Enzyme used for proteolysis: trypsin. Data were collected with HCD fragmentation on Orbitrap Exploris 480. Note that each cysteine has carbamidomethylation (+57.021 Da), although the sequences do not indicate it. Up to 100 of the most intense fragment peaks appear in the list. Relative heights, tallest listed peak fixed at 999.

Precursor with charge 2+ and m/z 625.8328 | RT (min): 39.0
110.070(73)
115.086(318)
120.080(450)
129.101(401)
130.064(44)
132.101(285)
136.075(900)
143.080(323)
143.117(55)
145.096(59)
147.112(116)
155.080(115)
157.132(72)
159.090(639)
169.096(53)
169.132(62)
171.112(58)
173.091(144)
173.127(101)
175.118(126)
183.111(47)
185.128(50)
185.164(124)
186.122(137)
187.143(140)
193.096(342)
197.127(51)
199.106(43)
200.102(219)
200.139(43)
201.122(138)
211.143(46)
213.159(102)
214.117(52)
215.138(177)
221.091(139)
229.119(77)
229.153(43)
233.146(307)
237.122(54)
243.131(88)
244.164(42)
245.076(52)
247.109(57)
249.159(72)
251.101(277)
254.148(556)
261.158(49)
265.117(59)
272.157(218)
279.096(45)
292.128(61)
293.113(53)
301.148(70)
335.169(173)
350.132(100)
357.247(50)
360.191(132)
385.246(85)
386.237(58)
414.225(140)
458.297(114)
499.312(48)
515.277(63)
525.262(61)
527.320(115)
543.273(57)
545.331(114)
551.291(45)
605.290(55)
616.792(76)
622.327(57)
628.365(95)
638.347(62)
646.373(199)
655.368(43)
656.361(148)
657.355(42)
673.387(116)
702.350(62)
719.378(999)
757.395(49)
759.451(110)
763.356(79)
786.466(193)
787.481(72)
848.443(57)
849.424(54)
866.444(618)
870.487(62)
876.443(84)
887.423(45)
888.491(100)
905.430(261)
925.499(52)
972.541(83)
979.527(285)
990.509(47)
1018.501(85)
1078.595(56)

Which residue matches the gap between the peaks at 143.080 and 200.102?
Subtraction gives 57.022, which matches the residue mass of glycine (G) (57.021).

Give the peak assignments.
y1+ +L	132.10
y2+ +T	233.15
y6+	646.37
y7+ +L	759.45
y8+ +E	888.49
b2+ +AA	143.08
b3+ +G	200.10
b6+ +YEL	605.29
b9+ +GKD	905.43
b10+ +I	1018.50
y2-H2O+	215.14
y6-H2O+	628.37
y8-H2O+	870.49
b9-H2O+	887.42
a2+	115.09
internal AGY	292.13
internal GKD	301.15
internal GYE	350.13
Y immonium	136.08

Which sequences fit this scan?
AAGYELGKDITL [0.99]

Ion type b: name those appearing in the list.
b2, b3, b6, b9 and b10.